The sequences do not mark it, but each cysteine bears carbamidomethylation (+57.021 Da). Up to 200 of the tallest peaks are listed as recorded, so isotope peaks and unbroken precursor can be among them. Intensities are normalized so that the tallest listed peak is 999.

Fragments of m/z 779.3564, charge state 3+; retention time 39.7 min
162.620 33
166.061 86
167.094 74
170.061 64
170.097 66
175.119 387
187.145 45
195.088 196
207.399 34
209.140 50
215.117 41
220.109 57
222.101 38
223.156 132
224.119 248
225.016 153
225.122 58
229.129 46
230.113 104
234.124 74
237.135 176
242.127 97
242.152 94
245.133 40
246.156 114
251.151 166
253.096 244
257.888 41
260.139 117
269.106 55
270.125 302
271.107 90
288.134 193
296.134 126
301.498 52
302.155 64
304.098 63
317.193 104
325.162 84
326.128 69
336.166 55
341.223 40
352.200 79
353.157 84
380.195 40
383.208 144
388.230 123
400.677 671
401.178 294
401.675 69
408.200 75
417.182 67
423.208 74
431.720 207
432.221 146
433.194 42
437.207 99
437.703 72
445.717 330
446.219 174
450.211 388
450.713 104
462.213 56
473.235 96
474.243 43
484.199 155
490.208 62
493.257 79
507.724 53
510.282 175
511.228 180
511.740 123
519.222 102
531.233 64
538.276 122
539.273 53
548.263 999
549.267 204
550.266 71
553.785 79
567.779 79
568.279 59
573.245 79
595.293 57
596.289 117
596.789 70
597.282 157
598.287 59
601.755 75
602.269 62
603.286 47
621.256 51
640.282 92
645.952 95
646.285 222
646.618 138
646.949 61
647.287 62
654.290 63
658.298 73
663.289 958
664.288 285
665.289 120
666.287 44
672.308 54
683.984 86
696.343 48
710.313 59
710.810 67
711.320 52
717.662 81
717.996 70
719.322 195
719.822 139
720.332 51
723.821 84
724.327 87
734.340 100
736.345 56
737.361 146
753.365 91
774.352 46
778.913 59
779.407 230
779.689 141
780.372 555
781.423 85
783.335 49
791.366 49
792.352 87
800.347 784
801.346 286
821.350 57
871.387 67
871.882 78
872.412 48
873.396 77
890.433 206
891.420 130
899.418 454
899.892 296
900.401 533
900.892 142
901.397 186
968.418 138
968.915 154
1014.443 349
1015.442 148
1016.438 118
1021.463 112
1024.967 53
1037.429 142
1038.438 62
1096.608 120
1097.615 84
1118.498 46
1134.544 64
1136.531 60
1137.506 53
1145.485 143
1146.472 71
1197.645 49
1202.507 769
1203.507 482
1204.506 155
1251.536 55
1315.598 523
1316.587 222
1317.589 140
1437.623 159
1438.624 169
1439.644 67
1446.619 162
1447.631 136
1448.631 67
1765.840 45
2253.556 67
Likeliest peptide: WTLHGTGHMLGMDVHDCAAAR (prob. 0.99)
PTMs: only the fixed ones
Formula: C98H150N32O29S3
Error: +2.8 ppm
Intensity explained: 66%
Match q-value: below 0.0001
Taxon: Streptomyces peucetius
Neutral mass: 2335.047 Da
Order not fixed by the main ion series: W1-T2
Labelled peaks:
167.094: internal HG-CO
175.119: y1
195.088: internal HG
209.140: internal VH-CO
223.156: internal LH-CO
229.129: y2-NH3
237.135: internal VH
245.133: internal ML
246.156: y2
251.151: internal LH
260.139: a2
269.106: internal HM
270.125: b2-H2O
288.134: b2
296.134: internal HGT
302.155: internal MLG
304.098: internal GMD
317.193: y3
326.128: internal GHM
352.200: internal TLH
353.157: internal HGTG
383.208: b3-H2O
388.230: y4
400.677: y7²⁺
401.178: y7²⁺ 13C
401.675: y7²⁺ 13C2
417.182: internal LGMD
433.194: internal MLGM
445.717: b8²⁺
446.219: b8²⁺ 13C
450.211: y8²⁺
450.713: y8²⁺ 13C
507.724: y9²⁺
510.282: a4
531.233: y5-NH3
538.276: b4
548.263: y5
549.267: y5 13C
550.266: y5 13C2
567.779: b10²⁺
568.279: b10²⁺ 13C
573.245: y10²⁺
595.293: b5
596.289: b11²⁺
596.789: b11²⁺ 13C
601.755: y11²⁺
645.952: y18³⁺
658.298: y12²⁺
663.289: y6
664.288: y6 13C
665.289: y6 13C2
666.287: y6 13C3
696.343: b6
710.313: b13-H2O²⁺
710.810: b13-H2O²⁺ 13C
719.322: b13²⁺
719.822: b13²⁺ 13C
723.821: y13²⁺
724.327: y13²⁺ 13C
753.365: b7
792.352: y14²⁺
800.347: y7
801.346: y7 13C
871.387: y16²⁺
871.882: y16²⁺ 13C
872.412: b8-H2O
890.433: b8
899.418: y8
899.892: y17²⁺
900.401: y17²⁺ 13C
968.418: y18²⁺
968.915: y18²⁺ 13C
1014.443: y9
1015.442: y9 13C
1016.438: y9 13C2
1021.463: b9
1024.967: y19²⁺
1134.544: b10
1145.485: y10
1202.507: y11
1203.507: y11 13C
1204.506: y11 13C2
1315.598: y12
1437.623: b13
1438.624: b13 13C
1446.619: y13
1447.631: y13 13C
1448.631: y13 13C2

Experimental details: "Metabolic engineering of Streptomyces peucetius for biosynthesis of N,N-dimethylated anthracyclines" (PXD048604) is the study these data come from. The specimen is from Streptomyces peucetius subsp. caesius. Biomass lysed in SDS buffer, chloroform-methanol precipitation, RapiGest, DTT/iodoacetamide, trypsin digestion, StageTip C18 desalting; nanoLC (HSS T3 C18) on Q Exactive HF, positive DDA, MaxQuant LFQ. Proteins were cut into peptides with trypsin. Fragmentation: HCD; instrument: Q Exactive HF.